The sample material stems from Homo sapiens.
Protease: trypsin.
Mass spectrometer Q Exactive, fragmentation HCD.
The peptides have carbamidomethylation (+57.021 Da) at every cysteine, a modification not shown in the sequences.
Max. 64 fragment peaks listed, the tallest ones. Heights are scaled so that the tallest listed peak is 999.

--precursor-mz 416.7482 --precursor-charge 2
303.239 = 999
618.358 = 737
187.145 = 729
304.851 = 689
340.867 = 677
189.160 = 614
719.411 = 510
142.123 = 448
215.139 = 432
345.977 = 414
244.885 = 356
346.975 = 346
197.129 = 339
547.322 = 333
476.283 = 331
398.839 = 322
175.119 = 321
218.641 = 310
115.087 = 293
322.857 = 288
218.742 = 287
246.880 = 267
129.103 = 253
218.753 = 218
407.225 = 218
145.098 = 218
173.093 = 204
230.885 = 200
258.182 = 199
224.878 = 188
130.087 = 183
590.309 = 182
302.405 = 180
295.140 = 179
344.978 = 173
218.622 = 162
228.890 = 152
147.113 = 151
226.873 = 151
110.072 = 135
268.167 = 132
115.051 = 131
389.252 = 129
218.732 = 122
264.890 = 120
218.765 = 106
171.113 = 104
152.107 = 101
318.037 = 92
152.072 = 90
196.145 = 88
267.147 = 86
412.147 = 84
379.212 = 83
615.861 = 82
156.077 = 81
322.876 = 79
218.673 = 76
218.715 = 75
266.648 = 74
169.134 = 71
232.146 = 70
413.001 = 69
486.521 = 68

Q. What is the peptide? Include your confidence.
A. ITAASK(+114.04)K
Chance of being right: 99%
Close rivals: none close

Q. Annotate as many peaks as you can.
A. 129.103: y1-H2O; 130.087: y1-NH3; 147.113: y1; 187.145: a2; 197.129: b2-H2O; 215.139: b2; 258.182: a3; 268.167: b3-H2O; 389.252: y2; 476.283: y3; 547.322: y4; 618.358: y5; 719.411: y6

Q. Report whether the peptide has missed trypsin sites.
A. No missed sites.

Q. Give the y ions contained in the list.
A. y1, y2, y3, y4, y5 and y6.